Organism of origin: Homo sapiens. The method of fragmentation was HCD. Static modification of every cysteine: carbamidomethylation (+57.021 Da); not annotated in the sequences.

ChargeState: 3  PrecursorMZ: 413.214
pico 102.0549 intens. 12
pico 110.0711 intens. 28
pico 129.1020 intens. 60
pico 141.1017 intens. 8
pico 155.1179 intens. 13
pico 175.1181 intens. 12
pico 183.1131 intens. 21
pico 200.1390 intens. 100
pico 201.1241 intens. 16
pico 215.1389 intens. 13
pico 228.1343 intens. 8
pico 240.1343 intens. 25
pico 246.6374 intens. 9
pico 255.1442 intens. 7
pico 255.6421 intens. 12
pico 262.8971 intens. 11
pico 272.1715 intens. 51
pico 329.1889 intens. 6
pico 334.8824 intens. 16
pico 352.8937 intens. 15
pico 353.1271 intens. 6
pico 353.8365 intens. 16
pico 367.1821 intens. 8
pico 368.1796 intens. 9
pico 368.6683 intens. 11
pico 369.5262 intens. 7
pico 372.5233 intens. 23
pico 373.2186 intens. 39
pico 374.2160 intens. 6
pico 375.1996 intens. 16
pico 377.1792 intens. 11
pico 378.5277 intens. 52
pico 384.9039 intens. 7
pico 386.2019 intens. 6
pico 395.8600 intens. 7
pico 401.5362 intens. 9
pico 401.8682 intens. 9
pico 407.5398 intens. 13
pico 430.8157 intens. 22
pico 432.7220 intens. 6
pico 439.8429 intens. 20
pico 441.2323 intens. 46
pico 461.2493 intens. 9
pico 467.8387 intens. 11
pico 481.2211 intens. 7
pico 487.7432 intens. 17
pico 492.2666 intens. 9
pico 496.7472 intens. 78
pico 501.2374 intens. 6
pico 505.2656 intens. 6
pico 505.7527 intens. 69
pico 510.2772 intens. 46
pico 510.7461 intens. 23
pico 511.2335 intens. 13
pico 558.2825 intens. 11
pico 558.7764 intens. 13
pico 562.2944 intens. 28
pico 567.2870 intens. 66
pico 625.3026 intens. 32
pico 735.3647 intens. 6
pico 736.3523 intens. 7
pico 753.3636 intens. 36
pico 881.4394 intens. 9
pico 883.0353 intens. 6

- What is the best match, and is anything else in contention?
  NLEKQN[Deamidated]HTPR, 0.98

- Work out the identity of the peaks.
  102.0549,imm(E)
110.0711,imm(H)
175.1181,y1
200.1390,a2
228.1343,b2
246.6374,y4-H2O^2+
255.1442,y2-NH3
255.6421,y4^2+
272.1715,y2
368.1796,y6-H2O^2+
368.6683,y6-NH3^2+
373.2186,y3
375.1996,y9^3+
386.2019,EKQ internal
407.5398,prec-NH3^3+
432.7220,y7-NH3^2+
441.2323,y7^2+
492.2666,y4-H2O
496.7472,y8-H2O^2+
505.7527,y8^2+
510.2772,y4
562.2944,y9^2+
625.3026,y5
753.3636,y6